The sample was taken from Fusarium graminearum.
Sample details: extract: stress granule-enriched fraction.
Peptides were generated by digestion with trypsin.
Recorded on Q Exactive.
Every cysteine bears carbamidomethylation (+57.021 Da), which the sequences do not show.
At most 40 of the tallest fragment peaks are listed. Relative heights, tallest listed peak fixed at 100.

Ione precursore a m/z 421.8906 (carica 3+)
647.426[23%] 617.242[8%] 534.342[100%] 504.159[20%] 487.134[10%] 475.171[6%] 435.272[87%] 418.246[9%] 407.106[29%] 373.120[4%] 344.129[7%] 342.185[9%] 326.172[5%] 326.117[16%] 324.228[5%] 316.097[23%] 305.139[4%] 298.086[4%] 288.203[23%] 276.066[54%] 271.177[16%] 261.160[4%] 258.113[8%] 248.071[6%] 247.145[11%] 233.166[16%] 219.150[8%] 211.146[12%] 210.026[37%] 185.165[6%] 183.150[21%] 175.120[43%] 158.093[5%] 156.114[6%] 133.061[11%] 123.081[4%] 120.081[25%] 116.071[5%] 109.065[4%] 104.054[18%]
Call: DCMPLIVFIR
Match probability: 99%
Modified residues: only the fixed ones; Formula: C57H94N14O14S2; Monoisotopic mass: 1262.6515 Da; Mass error: -1.2 ppm; Intensity explained: 77%; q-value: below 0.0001
Peak annotations: 175.120: y1; 288.203: y2; 435.272: y3; 534.342: y4; 647.426: y5; 276.066: b2; 407.106: b3; 504.159: b4; 617.242: b5; 158.093: y1-NH3; 271.177: y2-NH3; 418.246: y3-NH3; 248.071: a2; 183.150: int(PL-CO); 211.146: int(PL); 219.150: int(VF-CO); 233.166: int(FI-CO); 247.145: int(VF); 261.160: int(FI); 324.228: int(PLI); 342.185: int(MPL); 104.054: M immonium; 120.081: F immonium